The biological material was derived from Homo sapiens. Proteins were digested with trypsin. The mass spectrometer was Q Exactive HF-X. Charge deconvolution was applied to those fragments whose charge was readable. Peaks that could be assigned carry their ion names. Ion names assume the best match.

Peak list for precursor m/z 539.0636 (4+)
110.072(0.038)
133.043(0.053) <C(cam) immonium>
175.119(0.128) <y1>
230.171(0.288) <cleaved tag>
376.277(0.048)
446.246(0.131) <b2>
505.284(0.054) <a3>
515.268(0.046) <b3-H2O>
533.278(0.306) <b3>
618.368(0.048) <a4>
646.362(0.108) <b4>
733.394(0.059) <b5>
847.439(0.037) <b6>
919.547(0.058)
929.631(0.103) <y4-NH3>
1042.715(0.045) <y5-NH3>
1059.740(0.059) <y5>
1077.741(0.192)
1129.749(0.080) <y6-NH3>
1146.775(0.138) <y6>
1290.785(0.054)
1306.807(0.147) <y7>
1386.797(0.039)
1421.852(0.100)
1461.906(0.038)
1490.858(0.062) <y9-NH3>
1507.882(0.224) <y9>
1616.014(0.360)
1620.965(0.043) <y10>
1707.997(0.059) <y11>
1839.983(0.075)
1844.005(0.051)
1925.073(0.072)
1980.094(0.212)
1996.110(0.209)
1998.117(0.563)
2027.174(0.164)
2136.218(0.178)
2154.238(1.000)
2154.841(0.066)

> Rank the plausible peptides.
[TMT6plex]-SESLSNC[Carbamidomethyl]SIGK[TMT6plex]K[TMT6plex]R 0.99